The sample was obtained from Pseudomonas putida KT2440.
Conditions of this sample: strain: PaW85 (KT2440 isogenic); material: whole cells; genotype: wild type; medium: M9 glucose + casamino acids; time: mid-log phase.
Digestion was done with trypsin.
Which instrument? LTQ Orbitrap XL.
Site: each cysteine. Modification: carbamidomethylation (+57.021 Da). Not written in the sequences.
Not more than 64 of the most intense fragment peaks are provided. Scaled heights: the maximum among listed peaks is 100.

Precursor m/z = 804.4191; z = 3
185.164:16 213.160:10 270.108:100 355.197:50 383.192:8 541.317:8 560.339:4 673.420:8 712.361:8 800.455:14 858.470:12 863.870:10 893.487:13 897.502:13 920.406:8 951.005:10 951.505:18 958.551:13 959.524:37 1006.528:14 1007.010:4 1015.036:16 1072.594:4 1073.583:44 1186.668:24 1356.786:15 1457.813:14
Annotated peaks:
185.164 → int. VL-CO
213.160 → int. VL
270.108 → b3
355.197 → a4
383.192 → b4
560.339 → y5
673.420 → y6
800.455 → y16 2+
893.487 → y17 2+
951.005 → y18 2+
951.505 → y18 2+ M+1
958.551 → y9
1006.528 → y19-NH3 2+
1015.036 → y19 2+
1073.583 → y10
1186.668 → y11
1356.786 → y13
1457.813 → y14
Suggested sequence: GPDIQDWAATGLLDADVLKDVAK
ID confidence: 0.95
Matched intensity: 79%
Bonds covered: 12 of 22
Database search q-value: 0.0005
Protein match: Mannose/glucose ABC transporter, glucose-binding periplasmic protein (gtsA, Q88P38)
Residues: 93-115
Measured neutral mass: 2410.235 Da